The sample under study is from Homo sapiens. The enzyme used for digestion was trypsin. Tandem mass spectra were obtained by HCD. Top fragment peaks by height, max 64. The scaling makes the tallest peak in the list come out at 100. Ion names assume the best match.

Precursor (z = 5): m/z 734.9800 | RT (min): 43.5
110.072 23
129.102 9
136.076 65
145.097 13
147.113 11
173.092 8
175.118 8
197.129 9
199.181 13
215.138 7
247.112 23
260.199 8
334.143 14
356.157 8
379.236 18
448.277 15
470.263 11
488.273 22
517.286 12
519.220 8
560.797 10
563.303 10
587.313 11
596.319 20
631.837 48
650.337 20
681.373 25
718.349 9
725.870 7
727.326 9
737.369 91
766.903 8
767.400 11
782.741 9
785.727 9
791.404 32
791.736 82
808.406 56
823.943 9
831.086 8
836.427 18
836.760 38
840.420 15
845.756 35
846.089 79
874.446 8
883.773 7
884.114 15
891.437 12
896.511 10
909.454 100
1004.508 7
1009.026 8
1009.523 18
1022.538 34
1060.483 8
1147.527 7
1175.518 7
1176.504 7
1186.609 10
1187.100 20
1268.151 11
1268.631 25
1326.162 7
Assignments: 147.113 y1+; 260.199 y2+; 448.277 y4+; 563.303 y5+; 650.337 y6+; 737.369 y7+; 808.406 y8+; 909.454 y9+; 1022.538 y10+; 1186.609 y33+++; 896.511 b7+; 517.286 b8++; 560.797 b9++; 596.319 b10++; 631.837 b11++; 681.373 b12++; 767.400 b14++; 823.943 b15++; 1009.523 b18++; 1187.100 b22++; 791.736 b22+++; 1268.631 b23++; 846.089 b23+++; 883.773 b24+++; 129.102 y1-H2O+; 891.437 y9-H2O+; 587.313 b10-H2O++; 199.181 a2+; 145.097 int(TA-CO); 173.092 int(TA); 197.129 int(IT-H2O); 215.138 int(IT); 356.157 int(PSGN); 519.220 int(PSGNY); 110.072 imm. H; 136.076 imm. Y; 884.114 b24+++ 13C
Interpretation: LLQHYQLHSAAVN(deam)GLSFHPSGNYLITASSDSTLK [90%]; LLQHYQLHSAAVNGLSFHPSGN(deam)YLITASSDSTLK [5%]
Modifications: deamidation on N13
Formula: C164H252N44O52
Calculated mass: 3669.8427 Da
Precursor error: +5.7 ppm
Matched intensity: 72%
Cleavages seen: 21 of 33
Precursor neutral mass: 3669.864 Da